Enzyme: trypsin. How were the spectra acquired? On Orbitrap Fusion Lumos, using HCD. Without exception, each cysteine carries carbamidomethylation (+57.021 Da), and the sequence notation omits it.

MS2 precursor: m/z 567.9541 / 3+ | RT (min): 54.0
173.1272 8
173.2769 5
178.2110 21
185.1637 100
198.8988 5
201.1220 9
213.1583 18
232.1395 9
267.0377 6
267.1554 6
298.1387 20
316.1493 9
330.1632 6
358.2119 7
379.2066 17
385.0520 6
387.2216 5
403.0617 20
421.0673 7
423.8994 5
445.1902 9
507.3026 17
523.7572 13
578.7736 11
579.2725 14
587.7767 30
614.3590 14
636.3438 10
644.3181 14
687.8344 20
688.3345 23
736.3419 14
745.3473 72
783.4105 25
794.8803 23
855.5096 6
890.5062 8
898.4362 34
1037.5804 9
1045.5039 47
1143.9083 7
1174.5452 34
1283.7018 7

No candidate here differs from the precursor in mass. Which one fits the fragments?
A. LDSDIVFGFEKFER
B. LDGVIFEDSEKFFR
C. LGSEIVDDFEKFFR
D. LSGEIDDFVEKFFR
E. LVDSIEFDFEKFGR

(E)

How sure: almost certain
Peak identities:
ion	m/z
y2	232.1395
y3	379.2066
y4	507.3026
y5	636.3438
y6	783.4105
y7	898.4362
y8	1045.5039
y9	1174.5452
y9²⁺	587.7767
y10²⁺	644.3181
y11²⁺	687.8344
y12²⁺	745.3473
y13²⁺	794.8803
b2	213.1583
y9-H2O²⁺	578.7736
y12-H2O²⁺	736.3419
a2	185.1637
int(SI-CO)	173.1272
int(SI)	201.1220
int(DSI-H2O)	298.1387
int(DSI)	316.1493
int(SIE)	330.1632
int(DSIE)	445.1902
y9-H2O²⁺ isotope	579.2725
y11²⁺ isotope	688.3345